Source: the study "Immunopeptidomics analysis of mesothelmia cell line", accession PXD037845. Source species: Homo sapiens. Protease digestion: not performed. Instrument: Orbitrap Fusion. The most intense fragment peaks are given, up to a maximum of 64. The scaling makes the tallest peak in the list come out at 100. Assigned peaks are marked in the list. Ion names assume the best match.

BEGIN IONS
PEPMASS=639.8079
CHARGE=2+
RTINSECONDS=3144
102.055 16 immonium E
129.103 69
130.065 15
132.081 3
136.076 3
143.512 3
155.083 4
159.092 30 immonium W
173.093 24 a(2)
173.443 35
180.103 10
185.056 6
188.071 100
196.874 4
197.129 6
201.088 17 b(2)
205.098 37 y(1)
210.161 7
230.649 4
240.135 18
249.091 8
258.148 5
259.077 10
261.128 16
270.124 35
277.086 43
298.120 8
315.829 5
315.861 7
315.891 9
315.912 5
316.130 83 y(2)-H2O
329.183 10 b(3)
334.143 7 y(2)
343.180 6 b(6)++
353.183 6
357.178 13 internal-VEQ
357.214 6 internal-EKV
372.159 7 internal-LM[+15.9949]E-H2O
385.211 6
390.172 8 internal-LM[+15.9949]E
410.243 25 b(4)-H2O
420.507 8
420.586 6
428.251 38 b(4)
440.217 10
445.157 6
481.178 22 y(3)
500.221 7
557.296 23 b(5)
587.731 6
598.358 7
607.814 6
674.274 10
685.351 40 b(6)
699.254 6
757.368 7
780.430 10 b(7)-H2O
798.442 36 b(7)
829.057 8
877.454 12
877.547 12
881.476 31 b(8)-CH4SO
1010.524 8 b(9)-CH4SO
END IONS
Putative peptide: AEKVEQLM[+15.9949]EW
Estimated confidence: 99%
Modifications: oxidation on M8
Molecular formula: C56H87N13O19S
Bonds covered: 8 of 9
Neutral mass: 1277.601 Da